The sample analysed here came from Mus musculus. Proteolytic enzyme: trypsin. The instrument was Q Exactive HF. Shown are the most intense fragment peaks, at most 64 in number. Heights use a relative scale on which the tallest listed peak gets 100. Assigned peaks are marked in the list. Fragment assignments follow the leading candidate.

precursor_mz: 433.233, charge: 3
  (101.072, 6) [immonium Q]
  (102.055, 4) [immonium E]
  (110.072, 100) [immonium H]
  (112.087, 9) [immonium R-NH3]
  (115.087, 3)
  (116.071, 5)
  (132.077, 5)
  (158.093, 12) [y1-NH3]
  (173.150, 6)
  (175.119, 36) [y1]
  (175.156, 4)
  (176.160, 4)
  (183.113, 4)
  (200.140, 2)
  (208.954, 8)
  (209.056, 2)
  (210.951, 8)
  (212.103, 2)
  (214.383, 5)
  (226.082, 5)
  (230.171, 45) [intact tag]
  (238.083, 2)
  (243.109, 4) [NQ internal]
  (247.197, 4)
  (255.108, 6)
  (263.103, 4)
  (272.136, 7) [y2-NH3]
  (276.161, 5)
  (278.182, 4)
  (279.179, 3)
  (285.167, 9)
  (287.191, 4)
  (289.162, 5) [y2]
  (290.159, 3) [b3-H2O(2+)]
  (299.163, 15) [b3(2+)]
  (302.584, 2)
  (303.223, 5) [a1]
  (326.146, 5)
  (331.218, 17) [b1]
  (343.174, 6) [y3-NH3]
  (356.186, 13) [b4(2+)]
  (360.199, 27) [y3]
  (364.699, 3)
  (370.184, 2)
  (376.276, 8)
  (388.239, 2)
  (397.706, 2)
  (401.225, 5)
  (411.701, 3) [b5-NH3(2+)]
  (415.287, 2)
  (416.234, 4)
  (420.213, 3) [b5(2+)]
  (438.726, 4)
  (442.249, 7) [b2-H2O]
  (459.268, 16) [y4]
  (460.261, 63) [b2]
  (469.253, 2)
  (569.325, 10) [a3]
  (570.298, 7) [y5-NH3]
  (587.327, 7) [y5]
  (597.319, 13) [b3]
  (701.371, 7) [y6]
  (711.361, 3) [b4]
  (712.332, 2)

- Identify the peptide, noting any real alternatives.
  [TMT6plex]-TEHNQVANR
Conf.: 0.99